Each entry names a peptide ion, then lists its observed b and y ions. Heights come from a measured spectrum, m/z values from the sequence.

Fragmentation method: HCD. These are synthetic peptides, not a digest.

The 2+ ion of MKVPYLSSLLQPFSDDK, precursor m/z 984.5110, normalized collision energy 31
147.113	34	y1
260.143	47	b2
359.211	81	b3
464.199	27	y4
708.320	100	y6
836.378	23	y7
1062.547	23	y9
1236.611	45	y11
1609.811	54	y14

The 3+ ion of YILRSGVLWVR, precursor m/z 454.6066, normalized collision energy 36
175.119	40	y1
274.187	17	y2
277.155	4	b2
287.179	1	y4²⁺
460.267	40	y3
486.791	8	y8²⁺
543.333	100	y9²⁺
546.340	3	b4
573.351	26	y4
599.875	51	y10²⁺
633.372	1	b5
672.419	2	y5
690.393	17	b6
729.441	7	y6
789.462	13	b7
816.473	28	y7
902.546	1	b8

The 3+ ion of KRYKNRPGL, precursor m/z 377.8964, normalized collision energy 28
132.102	19	y1
286.176	31	y3
342.711	10	y6²⁺
423.756	14	b6²⁺
424.243	12	y7²⁺
442.277	31	y4
448.267	48	b3
500.794	21	b8²⁺
502.293	63	y8²⁺
556.320	100	y5